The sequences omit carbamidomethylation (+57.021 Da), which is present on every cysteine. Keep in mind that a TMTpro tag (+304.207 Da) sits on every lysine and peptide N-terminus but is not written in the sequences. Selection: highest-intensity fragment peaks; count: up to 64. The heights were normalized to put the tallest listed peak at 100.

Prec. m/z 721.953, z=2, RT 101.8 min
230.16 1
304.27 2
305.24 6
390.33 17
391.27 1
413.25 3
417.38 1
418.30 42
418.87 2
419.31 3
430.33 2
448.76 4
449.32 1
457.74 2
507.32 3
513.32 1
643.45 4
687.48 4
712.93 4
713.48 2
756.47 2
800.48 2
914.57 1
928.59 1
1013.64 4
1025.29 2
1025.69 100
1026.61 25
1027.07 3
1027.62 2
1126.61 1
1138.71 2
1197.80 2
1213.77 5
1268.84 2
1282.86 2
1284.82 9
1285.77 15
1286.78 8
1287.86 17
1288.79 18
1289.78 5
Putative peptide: LPQISAVLAAR, 99%
Mods: only the fixed ones; Chemical formula: C59[13C]7H116N16[15N]2O17; Theoretical neutral mass: 1441.8941 Da; Matched intensity: 64%; Taxon: Homo sapiens
Assignments: 1025.69 is y10; 418.30 is b1; 1026.61 is y10 isotope; 390.33 is a1; 687.48 is y7; 712.93 is p-H2O++; 1013.64 is b7; 643.45 is b3; 413.25 is y4-NH3; 1197.80 is b9; 800.48 is y8; 1268.84 is b10; 430.33 is y4; 914.57 is b6

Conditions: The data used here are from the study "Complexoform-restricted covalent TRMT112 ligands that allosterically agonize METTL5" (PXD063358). Material from Homo sapiens was analysed. Recorded for this sample: strain: Ramos; material: cells; extract: streptavidin enrichment of probe-labelled proteins (protein-directed ABPP); method: TMT multiplex, MS3, Orbitrap; multiplexed conditions: DMSO or competitors FWG-1A, FWG-1B, FWG-2A, FWG-2B (50 µM, 3 h) followed by alkyne probes FWG-3A, FWG-3B, FWG-4A, FWG-4B (10 µM, 1 h); fraction: 01. The digest was prepared with trypsin. The fragmentation method was CID. Expect fragment mass errors of up to 0.5 m/z.